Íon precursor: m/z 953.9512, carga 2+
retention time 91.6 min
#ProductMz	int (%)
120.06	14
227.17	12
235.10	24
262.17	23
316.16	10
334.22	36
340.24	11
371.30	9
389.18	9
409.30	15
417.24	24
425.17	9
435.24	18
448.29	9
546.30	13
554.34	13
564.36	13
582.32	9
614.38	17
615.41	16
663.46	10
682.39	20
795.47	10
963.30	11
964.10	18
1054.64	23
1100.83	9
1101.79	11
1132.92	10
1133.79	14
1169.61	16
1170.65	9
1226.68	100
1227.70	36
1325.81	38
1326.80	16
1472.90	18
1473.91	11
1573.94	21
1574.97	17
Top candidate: M[Oxidation]SVTFVGN[Deamidated]STAIQEMFK (confidence 98%)
Modified residues: oxidation on M1 and deamidation on N8; Monoisotopic mass: 1905.8852 Da; From protein: Tubulin beta chain (P10878); Measured neutral mass: 1905.888 Da
Annotation:
b(2) 235.10
b(3)-H2O 316.16
b(3) 334.22
b(4)-H2O 417.24
y(3) 425.17
b(4) 435.24
y(4) 554.34
b(5)-H2O 564.36
b(5) 582.32
b(6)-H2O or y(12)(2+) 663.46
y(5) 682.39
y(6) 795.47
y(9) 1054.64
y(10) 1169.61
y(10) isotope 1170.65
y(11) 1226.68
y(11) isotope 1227.70
y(12) 1325.81
y(12) isotope 1326.80
y(13) 1472.90
y(13) isotope 1473.91
y(14) 1573.94
y(14) isotope 1574.97

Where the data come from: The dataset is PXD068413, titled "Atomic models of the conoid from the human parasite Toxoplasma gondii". The sample originates from Toxoplasma gondii. For digestion, trypsin was used. Spectrometer: Orbitrap Eclipse. The fragment scans are low resolution (about ±0.5 m/z).